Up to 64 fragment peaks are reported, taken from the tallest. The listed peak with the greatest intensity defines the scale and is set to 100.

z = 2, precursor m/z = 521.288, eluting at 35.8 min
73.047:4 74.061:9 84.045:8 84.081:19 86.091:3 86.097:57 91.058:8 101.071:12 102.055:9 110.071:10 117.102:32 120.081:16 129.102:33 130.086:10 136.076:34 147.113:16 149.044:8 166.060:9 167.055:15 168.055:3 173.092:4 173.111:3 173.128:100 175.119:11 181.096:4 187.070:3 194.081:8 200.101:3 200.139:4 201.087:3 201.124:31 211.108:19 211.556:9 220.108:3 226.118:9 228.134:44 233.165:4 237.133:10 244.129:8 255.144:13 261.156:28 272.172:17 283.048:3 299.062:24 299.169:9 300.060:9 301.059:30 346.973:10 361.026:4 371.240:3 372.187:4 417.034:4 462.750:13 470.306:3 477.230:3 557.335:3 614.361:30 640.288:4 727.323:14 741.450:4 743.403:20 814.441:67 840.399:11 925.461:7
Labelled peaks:
175.12 → y1+ +R
272.17 → y2+ +P
371.24 → y3+ +V
470.31 → y4+ +V
557.34 → y5+ +S
614.36 → y6+ +G
743.40 → y7+ +E
814.44 → y8+ +A
228.13 → b2+ +VQ
299.17 → b3+ +A
255.14 → y2-NH3+
462.75 → y9-H2O++
211.11 → b2-NH3+
200.14 → a2+
226.12 → internal GSV-H2O
244.13 → internal GSV
84.05 → imm. E-H2O
101.07 → imm. Q
102.06 → imm. E
Ranking:
1) VQAEGSVVPR [99%]
PTMs: none
Elemental formula: C44H76N14O15
Calculated mass: 1040.5615 Da
Matched intensity: 32%
Cleavages seen: 8 of 9
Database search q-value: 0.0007
Observed mass: 1040.561 Da

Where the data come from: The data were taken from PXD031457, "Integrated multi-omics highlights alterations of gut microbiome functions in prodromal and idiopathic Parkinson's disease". Enzymatic digestion was performed using trypsin. Instrument for these spectra: Q Exactive HF.